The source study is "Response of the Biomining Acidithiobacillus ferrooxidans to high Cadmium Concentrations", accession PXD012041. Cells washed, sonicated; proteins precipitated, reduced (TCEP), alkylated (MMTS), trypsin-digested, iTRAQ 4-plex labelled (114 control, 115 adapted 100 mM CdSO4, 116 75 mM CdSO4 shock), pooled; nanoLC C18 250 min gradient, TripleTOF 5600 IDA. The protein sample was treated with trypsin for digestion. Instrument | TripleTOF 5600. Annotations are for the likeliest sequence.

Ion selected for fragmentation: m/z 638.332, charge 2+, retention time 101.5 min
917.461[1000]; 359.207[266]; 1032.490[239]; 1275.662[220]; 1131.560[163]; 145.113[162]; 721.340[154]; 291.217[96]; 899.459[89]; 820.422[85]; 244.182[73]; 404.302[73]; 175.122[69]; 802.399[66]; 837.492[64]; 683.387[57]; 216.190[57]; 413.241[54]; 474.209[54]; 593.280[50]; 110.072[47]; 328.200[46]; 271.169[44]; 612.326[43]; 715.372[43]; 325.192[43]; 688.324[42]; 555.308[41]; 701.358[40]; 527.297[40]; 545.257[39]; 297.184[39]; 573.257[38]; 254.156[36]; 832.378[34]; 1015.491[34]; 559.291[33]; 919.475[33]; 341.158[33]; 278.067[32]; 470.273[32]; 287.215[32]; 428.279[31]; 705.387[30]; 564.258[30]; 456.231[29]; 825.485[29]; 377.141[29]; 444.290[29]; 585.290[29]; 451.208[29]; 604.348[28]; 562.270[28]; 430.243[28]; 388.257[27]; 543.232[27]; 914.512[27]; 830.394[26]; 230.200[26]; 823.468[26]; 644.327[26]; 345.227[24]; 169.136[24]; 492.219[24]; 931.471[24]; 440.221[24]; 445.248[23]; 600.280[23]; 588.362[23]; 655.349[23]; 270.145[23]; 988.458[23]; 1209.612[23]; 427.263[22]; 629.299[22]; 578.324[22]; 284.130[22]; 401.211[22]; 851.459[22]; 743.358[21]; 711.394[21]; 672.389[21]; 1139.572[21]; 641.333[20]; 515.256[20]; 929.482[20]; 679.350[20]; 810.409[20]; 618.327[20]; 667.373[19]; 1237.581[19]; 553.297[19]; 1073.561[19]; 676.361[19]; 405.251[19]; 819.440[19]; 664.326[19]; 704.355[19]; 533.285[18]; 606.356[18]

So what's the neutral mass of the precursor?
Subtract 1.00728 from the m/z and multiply the result by 2: 1274.649 Da.

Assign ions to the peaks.
y1 +R 175.12, y3 +GL 345.23, y4 +V 444.29, y5 +C[Methylthio] 593.28, y6 +A 664.33, y7 +G 721.34, y8 +V 820.42, y9 +P 917.46, y10 +D 1032.49, b1 +[iTRAQ4plex]-V 244.18, b2 +D 359.21, b6 683.39, b7 +C[Methylthio] 832.38, b9 +VG 988.46, y3-NH3 328.20, y4-NH3 427.26, precursor 1275.66

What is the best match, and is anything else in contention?
[iTRAQ4plex]-VDPVGAC[Methylthio]VGLR
ID confidence: almost certain, 99%
Could also be: none

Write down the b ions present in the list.
b1, b2, b6, b7 and b9.